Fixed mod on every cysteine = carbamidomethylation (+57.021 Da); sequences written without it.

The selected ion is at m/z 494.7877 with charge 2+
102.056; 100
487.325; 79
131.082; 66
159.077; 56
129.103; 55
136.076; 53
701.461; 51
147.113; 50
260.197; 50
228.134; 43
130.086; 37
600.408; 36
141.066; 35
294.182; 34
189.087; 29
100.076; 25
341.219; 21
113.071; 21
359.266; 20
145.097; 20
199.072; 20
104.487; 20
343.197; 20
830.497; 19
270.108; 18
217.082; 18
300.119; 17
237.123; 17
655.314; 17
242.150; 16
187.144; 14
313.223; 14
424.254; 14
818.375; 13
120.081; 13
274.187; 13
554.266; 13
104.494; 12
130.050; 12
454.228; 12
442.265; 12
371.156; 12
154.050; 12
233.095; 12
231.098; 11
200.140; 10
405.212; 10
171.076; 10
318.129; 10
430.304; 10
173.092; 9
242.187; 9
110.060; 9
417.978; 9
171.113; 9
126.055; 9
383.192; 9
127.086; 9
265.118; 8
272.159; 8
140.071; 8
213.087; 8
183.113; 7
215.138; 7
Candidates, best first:
1) ASETIGAVLK [99%]
Molecular formula: C43H77N11O15
Bond coverage: 8 of 9
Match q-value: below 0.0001
Observed mass: 987.561 Da
Fragment matches: imm(E) (102.056), y1-H2O (129.103), y1-NH3 (130.086), a2 (131.082), b2-H2O (141.066), y1 (147.113), b2 (159.077), GAV internal (228.134), IGA internal (242.150), y2-H2O (242.187), y2 (260.197), b3-H2O (270.108), TIG internal (272.159), SET-H2O internal (300.119), SET internal (318.129), IGAV internal (341.219), TIGA internal (343.197), y3 (359.266), b4-H2O (371.156), y4 (430.304), y5 (487.325), y6 (600.408), y7 (701.461), y8 (830.497)

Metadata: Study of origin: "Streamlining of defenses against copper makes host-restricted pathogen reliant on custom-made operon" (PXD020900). The material is from Bordetella bronchiseptica. Recorded for this sample: material: cells; medium: Stainer-Scholte medium. The enzyme used for digestion was trypsin. Analysis was carried out on Q Exactive.